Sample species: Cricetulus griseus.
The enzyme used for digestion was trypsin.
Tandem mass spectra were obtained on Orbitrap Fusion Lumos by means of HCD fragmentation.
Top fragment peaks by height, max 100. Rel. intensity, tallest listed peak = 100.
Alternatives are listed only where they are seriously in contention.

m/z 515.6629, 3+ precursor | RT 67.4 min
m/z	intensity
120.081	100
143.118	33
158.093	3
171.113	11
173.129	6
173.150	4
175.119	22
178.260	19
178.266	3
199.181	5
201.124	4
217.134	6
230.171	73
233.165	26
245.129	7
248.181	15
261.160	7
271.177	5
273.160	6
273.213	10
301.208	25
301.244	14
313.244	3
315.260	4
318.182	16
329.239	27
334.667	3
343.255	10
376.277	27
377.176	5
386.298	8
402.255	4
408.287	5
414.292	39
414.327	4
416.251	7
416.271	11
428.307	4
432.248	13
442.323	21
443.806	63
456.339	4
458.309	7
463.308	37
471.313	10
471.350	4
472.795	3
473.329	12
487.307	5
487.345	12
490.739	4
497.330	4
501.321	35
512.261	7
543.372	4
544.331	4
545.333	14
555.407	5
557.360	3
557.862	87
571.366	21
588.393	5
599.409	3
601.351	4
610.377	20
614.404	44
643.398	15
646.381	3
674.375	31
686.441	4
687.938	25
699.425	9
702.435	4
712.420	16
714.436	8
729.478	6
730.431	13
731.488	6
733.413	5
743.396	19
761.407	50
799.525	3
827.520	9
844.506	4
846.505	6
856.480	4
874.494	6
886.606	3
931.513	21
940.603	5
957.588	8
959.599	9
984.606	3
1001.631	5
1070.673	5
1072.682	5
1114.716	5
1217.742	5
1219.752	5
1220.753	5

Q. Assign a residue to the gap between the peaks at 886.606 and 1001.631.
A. A gap of 115.025 fits aspartate (D), residue mass 115.027.

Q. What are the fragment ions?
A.
| m/z | ion |
|---|---|
| 175.119 | y(1) +R |
| 458.309 | y(4) +GIL |
| 408.287 | y(5)^2 +K(+229.16) |
| 886.606 | y(6) +A |
| 443.806 | y(6)^2 |
| 1001.631 | y(7) +D |
| 501.321 | y(7)^2 |
| 1114.716 | y(8) +I |
| 557.862 | y(8)^2 |
| 614.404 | y(9)^2 +I |
| 687.938 | y(10)^2 +F |
| 171.113 | b(2) +GL |
| 318.182 | b(3) +F |
| 158.093 | y(1)-NH3 |
| 271.177 | y(2)-NH3 |
| 984.606 | y(7)-NH3 |
| 143.118 | a(2) |
| 544.331 | internal DAK(+229.16) |
| 599.409 | internal AK(+229.16)GI |
| 601.351 | internal DAK(+229.16)G |
| 120.081 | immonium F |
| 230.171 | cleaved tag |

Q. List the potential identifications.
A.
1. GLFIIDAK(+229.16)GILR 99%

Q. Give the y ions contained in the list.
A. y1, y4, y5, y6, y7, y8, y9 and y10.

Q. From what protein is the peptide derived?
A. Peroxiredoxin-2 (PRDX2, Q8K3U7), residues 128 to 139; the same sequence is also encoded elsewhere (other genes: 1).

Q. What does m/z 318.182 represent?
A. The ion observed at m/z 318.182 is b(3). It represents the first 3 residues (GLF), charge 1+.

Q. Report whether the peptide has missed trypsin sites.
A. 1; cleavage was missed after K8.